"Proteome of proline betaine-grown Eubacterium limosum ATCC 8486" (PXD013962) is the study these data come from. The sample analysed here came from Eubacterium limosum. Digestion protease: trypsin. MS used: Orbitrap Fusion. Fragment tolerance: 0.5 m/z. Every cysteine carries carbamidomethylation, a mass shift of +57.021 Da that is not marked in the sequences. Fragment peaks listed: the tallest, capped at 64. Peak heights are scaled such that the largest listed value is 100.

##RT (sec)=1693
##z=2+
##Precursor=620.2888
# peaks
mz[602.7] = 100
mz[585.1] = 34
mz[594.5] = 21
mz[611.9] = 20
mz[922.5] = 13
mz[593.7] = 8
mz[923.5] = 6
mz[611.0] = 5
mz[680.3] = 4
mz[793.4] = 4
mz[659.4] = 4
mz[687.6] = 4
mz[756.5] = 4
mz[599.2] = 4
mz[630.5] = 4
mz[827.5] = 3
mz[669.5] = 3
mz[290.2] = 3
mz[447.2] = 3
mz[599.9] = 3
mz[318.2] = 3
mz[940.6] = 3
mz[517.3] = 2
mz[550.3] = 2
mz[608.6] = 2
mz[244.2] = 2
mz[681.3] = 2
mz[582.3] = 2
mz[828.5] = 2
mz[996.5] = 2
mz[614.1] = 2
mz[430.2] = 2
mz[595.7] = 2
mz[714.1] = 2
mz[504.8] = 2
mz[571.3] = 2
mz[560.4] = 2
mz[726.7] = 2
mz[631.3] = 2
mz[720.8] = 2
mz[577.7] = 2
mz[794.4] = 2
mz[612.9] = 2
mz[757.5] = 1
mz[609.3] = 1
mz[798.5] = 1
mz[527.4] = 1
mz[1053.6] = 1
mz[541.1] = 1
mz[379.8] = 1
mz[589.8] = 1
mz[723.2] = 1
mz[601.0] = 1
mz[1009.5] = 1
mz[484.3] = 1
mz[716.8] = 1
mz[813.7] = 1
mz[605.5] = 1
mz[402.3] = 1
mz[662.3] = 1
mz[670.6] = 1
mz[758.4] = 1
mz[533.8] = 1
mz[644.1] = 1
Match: WMELYSGEPK (99%)
Mods: none; Molecular formula: C57H82N12O17S; Bond coverage: 5 of 9; Precursor neutral mass: 1238.563 Da
Assigned peaks: y2 at 244.2, a2 at 290.2, b2 at 318.2, b3 at 447.2, y5 at 517.3, y6 at 680.3, y6 iso1 at 681.3, y7 at 793.4, y7 iso1 at 794.4, y8 at 922.5, y8 iso1 at 923.5, b8 at 996.5